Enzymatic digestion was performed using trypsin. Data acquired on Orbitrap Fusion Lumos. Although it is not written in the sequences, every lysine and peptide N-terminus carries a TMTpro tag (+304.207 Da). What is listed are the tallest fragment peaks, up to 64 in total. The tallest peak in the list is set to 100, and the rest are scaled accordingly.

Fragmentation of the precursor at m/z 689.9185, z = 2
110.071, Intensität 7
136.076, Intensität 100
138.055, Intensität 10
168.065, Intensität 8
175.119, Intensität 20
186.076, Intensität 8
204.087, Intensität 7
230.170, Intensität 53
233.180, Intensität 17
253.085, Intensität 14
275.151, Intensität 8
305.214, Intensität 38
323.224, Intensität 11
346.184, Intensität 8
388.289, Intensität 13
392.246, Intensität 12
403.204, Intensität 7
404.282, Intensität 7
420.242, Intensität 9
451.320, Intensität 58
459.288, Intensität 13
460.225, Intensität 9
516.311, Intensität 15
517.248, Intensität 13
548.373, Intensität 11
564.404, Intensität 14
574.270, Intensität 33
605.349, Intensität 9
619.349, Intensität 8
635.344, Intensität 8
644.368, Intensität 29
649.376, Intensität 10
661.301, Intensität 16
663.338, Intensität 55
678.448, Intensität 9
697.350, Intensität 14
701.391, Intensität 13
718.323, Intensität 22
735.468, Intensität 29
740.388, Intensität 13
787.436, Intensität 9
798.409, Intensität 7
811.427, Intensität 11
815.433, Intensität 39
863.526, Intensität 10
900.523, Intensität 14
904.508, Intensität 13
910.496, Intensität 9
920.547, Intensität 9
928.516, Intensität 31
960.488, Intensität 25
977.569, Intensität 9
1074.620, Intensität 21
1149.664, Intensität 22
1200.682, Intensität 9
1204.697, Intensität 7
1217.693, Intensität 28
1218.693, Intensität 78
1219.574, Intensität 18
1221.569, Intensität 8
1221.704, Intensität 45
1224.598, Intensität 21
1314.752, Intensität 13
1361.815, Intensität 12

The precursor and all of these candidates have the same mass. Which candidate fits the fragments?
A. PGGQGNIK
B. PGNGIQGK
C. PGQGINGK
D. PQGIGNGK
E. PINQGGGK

Answer: A

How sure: 99%
Matched peaks:
- y1, 451.320
- y2, 564.404
- y3, 678.448
- y4, 735.468
- y5, 863.526
- y6, 920.547
- y7, 977.569
- b2, 459.288
- b3, 516.311
- b4, 644.368
- b5, 701.391
- b6, 815.433
- b7, 928.516
- b6-NH3, 798.409
- a6, 787.436
- a7, 900.523
- whole tag, 305.214